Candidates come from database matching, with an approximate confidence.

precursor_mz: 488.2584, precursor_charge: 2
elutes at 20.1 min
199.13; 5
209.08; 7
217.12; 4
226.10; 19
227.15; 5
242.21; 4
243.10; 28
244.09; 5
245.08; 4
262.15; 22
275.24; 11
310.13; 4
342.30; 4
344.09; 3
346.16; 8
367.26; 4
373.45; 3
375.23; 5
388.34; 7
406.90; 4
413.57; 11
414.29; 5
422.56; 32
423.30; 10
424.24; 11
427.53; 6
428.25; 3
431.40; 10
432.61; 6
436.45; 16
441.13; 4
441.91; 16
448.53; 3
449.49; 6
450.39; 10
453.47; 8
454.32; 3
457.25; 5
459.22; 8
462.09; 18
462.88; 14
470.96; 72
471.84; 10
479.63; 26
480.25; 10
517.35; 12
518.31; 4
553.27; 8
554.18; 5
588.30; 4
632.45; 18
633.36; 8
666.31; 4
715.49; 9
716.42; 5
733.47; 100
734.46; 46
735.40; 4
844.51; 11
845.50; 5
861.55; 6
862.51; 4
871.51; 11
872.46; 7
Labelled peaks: b2-NH3 226.10, b2 243.10, y2 275.24, b3 344.09, y6++ 367.26, y3 388.34, y7++ 431.40, b4-H2O 441.13, b4 459.22, y4 517.35, y4 13C 518.31, b5 588.30, y5 632.45, y5 13C 633.36, y6-H2O 715.49, y6 733.47, y6 13C 734.46, y7-NH3 844.51, y7-NH3 13C 845.50, y7 861.55, y7 13C 862.51
Leading candidate: NQTDELKK (prob. 99%)
Modified residues: none | Calculated mass: 974.5033 Da | Precursor error: -1.1 ppm | Intensity explained: 43% | Precursor neutral mass: 974.502 Da | Stretches of unproven order: none

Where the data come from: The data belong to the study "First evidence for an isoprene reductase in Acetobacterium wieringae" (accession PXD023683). Sample conditions: organism: enrichment culture (Acetobacterium wieringae and Comamonas sp.); material: cells; medium: H2/bicarbonate minimal medium; treatment: isoprene; time: 10 days. The protease used was trypsin. Mass spectrometer Orbitrap Fusion Lumos, fragmentation HCD. Low-resolution MS/MS; allow 0.5 m/z on fragment masses.